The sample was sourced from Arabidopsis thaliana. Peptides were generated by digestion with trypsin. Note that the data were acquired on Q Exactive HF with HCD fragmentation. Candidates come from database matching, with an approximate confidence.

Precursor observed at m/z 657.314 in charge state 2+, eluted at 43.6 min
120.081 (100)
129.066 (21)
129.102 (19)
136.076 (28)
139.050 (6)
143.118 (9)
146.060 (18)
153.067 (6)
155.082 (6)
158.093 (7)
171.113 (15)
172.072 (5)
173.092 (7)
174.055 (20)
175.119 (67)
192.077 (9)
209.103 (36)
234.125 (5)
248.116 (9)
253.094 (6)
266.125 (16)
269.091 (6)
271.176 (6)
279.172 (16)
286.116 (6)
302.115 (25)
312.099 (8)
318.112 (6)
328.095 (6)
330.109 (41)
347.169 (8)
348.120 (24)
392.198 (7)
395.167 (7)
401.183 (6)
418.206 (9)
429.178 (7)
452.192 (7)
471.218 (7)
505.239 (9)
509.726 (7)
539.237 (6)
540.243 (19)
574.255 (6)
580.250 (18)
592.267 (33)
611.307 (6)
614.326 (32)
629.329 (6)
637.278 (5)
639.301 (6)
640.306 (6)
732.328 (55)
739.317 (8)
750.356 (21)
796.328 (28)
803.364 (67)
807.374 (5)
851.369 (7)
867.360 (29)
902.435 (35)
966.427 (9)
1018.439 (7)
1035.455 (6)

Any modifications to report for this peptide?
No.

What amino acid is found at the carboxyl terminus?
Leucine or isoleucine, symbol L/I.

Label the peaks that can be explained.
279.172 (y2), 129.066 (b2), 266.125 (b3), 395.167 (b4), 452.192 (b5), 580.250 (b6), 637.278 (b7), 750.356 (b8), 807.374 (b9), 1035.455 (b11), 902.435 (y9-17), 248.116 (b3-18), 1018.439 (b11-17), 509.726 (b11-17^2), 286.116 (internal GNN), 120.081 (F immonium)

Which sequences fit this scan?
GAHEGQGLGNNFL
Reliability: 99%

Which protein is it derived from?
Obg-like ATPase 1 (YchF1, Q9SA73), residues 101 to 113.

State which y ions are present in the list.
y2.

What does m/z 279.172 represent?
Peak at m/z 279.172, assigned y2: the last 2 residues (FL), charge 1+.

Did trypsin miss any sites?
It has none.